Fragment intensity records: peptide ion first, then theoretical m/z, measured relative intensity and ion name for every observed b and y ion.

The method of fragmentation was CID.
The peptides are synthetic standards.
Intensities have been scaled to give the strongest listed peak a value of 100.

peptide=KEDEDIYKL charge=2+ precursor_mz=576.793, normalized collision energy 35
258.145 5 b2
260.197 20 y2
309.124 1 b5 2+
326.189 2 y5 2+
373.172 10 b3
423.260 15 y3
447.198 3 b7 2+
448.224 2 y7 2+
502.214 21 b4
511.245 84 b8 2+
536.344 25 y4
617.241 24 b5
651.371 7 y5
730.325 33 b6
780.414 13 y6
893.389 100 b7
895.441 20 y7
1021.484 14 b8
1024.483 30 y8

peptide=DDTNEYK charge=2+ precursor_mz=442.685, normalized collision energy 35
147.113 14 y1
231.061 37 b2
277.134 3 y4 2+
310.176 32 y2
327.658 3 y5 2+
332.109 11 b3
385.172 18 y6 2+
553.262 32 y4
575.194 17 b5
654.309 100 y5
738.258 25 b6
769.336 3 y6

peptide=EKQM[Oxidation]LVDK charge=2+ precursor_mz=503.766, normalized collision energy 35
147.113 25 y1
258.145 54 b2
262.140 50 y2
267.123 5 b4 2+
311.167 11 y5 2+
361.208 19 y3
373.199 42 b6 2+
375.197 69 y6 2+
386.203 19 b3
430.713 38 b7 2+
439.244 100 y7 2+
474.292 33 y4
533.239 10 b4
621.328 17 y5
646.323 11 b5
745.391 68 b6
749.386 42 y6
860.418 58 b7
877.481 27 y7

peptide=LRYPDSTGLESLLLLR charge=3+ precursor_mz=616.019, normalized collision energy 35
175.119 2 y1
201.147 1 y3 2+
217.132 1 b3 2+
270.192 3 b2
288.203 31 y2
314.231 1 y5 2+
323.171 1 b5 2+
357.747 3 y6 2+
401.287 57 y3
417.211 2 b7 2+
422.269 1 y7 2+
433.256 1 b3
445.722 5 b8 2+
478.811 4 y8 2+
502.264 36 b9 2+
507.321 2 y9 2+
514.371 76 y4
530.309 1 b4
557.845 7 y10 2+
566.785 54 b10 2+
601.361 18 y11 2+
610.301 3 b11 2+
627.455 15 y5
645.336 3 b5
658.875 4 y12 2+
666.843 70 b12 2+
707.401 1 y13 2+
714.487 52 y6
723.385 89 b13 2+
732.367 2 b6
779.927 100 b14 2+
833.415 7 b7
836.469 44 b15 2+
843.530 22 y7
890.437 6 b8
956.614 1 y8
1003.521 6 b9
1013.635 2 y9
1132.563 1 b10
1201.715 1 y11
1219.595 1 b11
1332.679 1 b12
1445.763 1 b13
1576.858 1 y14

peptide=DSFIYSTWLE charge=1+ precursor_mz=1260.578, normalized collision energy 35
350.135 1 b3
447.224 1 y3
463.219 1 b4
548.271 2 y4
626.282 8 b5
635.304 5 y5
713.314 4 b6
798.367 12 y6
814.362 8 b7
911.451 5 y7
1000.441 84 b8
1058.519 2 y8
1113.525 100 b9
1145.551 1 y9

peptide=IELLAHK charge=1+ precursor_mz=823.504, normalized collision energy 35
284.172 10 y2
355.209 16 y3
356.218 6 b3
468.293 11 y4
469.302 2 b4
540.339 8 b5
581.377 42 y5
677.398 100 b6
710.420 4 y6

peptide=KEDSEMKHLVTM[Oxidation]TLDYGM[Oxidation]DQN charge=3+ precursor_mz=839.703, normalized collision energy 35
258.145 1 b2
261.119 3 y2
295.127 1 b5 2+
373.172 6 b3
376.146 2 y3
460.204 1 b4
493.224 2 b8 2+
523.182 3 y4
549.766 19 b9 2+
580.203 9 y5
589.246 6 b5
599.300 48 b10 2+
649.824 12 b11 2+
720.287 8 b6
723.342 21 b12 2+
743.266 31 y6
773.866 39 b13 2+
830.408 18 b14 2+
848.382 8 b7
858.293 9 y7
887.921 100 b15 2+
899.411 7 y15 2+
964.931 7 y16 2+
969.453 51 b16 2+
971.378 13 y8
985.441 6 b8
997.964 12 b17 2+
1029.453 2 y17 2+
1071.481 44 b18 2+
1072.425 32 y9
1072.969 32 y18 2+
1098.525 6 b9
1128.995 62 b19 2+
1130.482 15 y19 2+
1193.024 21 b20 2+
1195.003 20 y20 2+
1197.593 2 b10
1219.461 5 y10
1298.641 2 b11
1320.508 13 y11
1419.577 3 y12
1445.676 1 b12
1532.661 1 y13
1546.724 1 b13
1669.720 1 y14
1774.835 1 b15

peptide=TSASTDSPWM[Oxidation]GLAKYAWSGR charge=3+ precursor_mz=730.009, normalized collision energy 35
232.140 10 y2
253.130 1 y4 2+
260.124 4 b3
319.172 1 y3
347.156 10 b4
370.180 1 y6 2+
434.227 2 y7 2+
448.204 2 b5
505.252 12 y4
526.288 4 y9 2+
554.799 4 y10 2+
563.231 13 b6
576.289 7 y5
650.263 15 b7
721.356 47 y12 2+
725.338 1 b14 2+
739.352 10 y6
747.316 6 b8
769.882 36 y13 2+
813.398 72 y14 2+
842.388 10 b16 2+
867.447 7 y7
870.912 79 y15 2+
921.436 58 y16 2+
933.395 6 b9
935.427 3 b17 2+
938.484 24 y8
964.952 100 y17 2+
978.943 14 b18 2+
1000.470 79 y18 2+
1007.454 7 b19 2+
1043.986 9 y19 2+
1051.568 2 y9
1080.430 3 b10
1250.536 1 b12
1321.573 1 b13

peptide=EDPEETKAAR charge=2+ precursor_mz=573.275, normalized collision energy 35
175.119 2 y1
245.077 1 b2
246.156 1 y2
317.193 2 y3
338.193 1 y6 2+
445.288 2 y4
451.241 100 y8 2+
471.172 1 b4
486.219 1 b9 2+
546.336 6 y5
600.215 1 b5
675.378 4 y6
701.262 1 b6
804.421 1 y7
829.357 1 b7
901.474 4 y8
971.432 1 b9
1016.501 1 y9

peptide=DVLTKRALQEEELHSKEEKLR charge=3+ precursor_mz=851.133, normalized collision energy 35
273.174 1 y4 2+
279.168 1 b5 2+
288.203 3 y2
328.187 2 b3
357.219 1 b6 2+
392.737 1 b7 2+
416.298 16 y3
429.234 2 b4
445.259 4 y7 2+
449.279 1 b8 2+
513.309 1 b9 2+
513.788 13 y8 2+
545.341 23 y4
557.329 1 b5
570.330 29 y9 2+
577.830 2 b10 2+
634.852 19 y10 2+
642.351 4 b11 2+
674.383 29 y5
699.373 21 y11 2+
706.873 15 b12 2+
713.430 6 b6
763.415 15 b13 2+
763.894 15 y12 2+
784.468 6 b7
802.478 44 y6
831.944 63 b14 2+
875.460 18 b15 2+
884.465 3 y14 2+
889.510 100 y7
897.552 8 b8
919.984 11 y15 2+
939.508 21 b16 2+
998.035 9 y16 2+
1004.029 13 b17 2+
1025.610 10 b9
1026.569 54 y8
1062.082 2 y17 2+
1068.550 26 b18 2+
1112.606 14 y18 2+
1132.598 11 b19 2+
1139.653 11 y9
1154.653 13 b10
1169.148 4 y19 2+
1218.682 1 y20 2+
1268.696 5 y10
1283.695 13 b11
1397.738 2 y11
1412.738 17 b12
1525.822 15 b13
1526.781 21 y12
1654.839 1 y13
1662.881 1 b14
1749.913 1 b15

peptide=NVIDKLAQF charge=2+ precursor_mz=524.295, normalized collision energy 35
166.086 15 y1
214.119 32 b2
294.145 7 y2
327.203 16 b3
342.208 2 b6 2+
361.198 1 y6 2+
365.182 3 y3
417.740 2 y7 2+
441.756 49 b8 2+
442.230 15 b4
467.274 18 y8 2+
478.266 7 y4
570.325 3 b5
606.361 6 y5
683.409 3 b6
721.388 27 y6
754.446 16 b7
834.472 100 y7
882.504 24 b8
933.540 1 y8

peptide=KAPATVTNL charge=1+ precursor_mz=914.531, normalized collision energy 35
297.192 1 b3
347.193 1 y3
368.229 3 b4
446.261 1 y4
469.277 3 b5
547.309 2 y5
568.345 20 b6
618.346 1 y6
669.393 14 b7
715.398 100 y7
783.436 29 b8
786.436 24 y8

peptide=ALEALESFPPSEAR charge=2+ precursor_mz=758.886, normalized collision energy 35
246.156 1 y2
314.171 1 b3
375.199 1 y3
385.208 2 b4
402.206 1 y7 2+
445.722 1 y8 2+
462.231 1 y4
498.292 4 b5
510.243 1 y9 2+
559.283 4 y5
566.785 1 y10 2+
602.304 1 y11 2+
627.335 8 b6
656.336 100 y6
666.825 2 y12 2+
714.367 21 b7
723.367 1 y13 2+
803.405 17 y7
861.435 37 b8
890.437 16 y8
958.488 2 b9
1019.479 12 y9
1055.541 1 b10
1132.563 2 y10
1142.573 1 b11
1203.600 1 y11
1271.615 2 b12
1332.643 1 y12
1342.652 1 b13